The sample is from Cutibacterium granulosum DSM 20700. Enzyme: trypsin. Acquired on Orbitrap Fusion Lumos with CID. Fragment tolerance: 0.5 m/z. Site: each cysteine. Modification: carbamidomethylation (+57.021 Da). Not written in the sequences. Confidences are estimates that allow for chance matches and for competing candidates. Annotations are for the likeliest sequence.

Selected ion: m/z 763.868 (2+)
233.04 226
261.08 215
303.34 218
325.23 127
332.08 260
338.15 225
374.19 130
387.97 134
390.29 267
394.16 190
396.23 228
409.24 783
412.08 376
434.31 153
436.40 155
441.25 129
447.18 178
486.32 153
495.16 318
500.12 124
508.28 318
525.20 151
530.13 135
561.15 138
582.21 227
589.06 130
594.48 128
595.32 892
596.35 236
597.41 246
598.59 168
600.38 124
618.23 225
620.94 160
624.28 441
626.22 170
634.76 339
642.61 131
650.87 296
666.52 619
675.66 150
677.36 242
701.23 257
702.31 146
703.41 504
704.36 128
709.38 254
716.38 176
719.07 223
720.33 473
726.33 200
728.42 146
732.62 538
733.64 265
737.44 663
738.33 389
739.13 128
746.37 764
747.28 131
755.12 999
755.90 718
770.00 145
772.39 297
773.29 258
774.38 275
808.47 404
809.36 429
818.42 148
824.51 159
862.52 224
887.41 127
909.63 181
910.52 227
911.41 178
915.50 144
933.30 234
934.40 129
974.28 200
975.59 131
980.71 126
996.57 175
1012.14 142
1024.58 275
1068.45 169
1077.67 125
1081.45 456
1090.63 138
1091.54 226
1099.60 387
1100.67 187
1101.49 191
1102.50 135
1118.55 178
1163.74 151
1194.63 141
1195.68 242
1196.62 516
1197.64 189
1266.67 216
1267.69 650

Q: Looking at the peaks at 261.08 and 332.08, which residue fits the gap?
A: The interval measures 71.00 and matches alanine (A), residue mass 71.04.

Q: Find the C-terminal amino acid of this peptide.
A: Arginine (R).

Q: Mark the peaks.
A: [(261.08, "b2"), (332.08, "b3"), (338.15, "y2"), (409.24, "y3"), (447.18, "b4"), (486.32, "b5-H2O"), (508.28, "y4"), (595.32, "y5"), (596.35, "y5 isotope"), (618.23, "b6"), (666.52, "y6"), (737.44, "y7"), (738.33, "y7 isotope"), (755.12, "p-H2O 2+"), (772.39, "b8-H2O"), (808.47, "y8"), (909.63, "y9"), (1101.49, "b12-NH3"), (1102.50, "b12-NH3 isotope"), (1118.55, "b12"), (1195.68, "y12"), (1266.67, "y13")]

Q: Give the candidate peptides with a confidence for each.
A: M[+15.9949]IADGNTAAASVAYR
Assignment confidence: very strong, 99%

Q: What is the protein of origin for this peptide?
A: Pyruvate-flavodoxin oxidoreductase (L860_08700, A0A9X5R0A4), residues 6 to 20 (not unique: other genes encoding it, 1).

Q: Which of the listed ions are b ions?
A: b2, b3, b4, b6 and b12.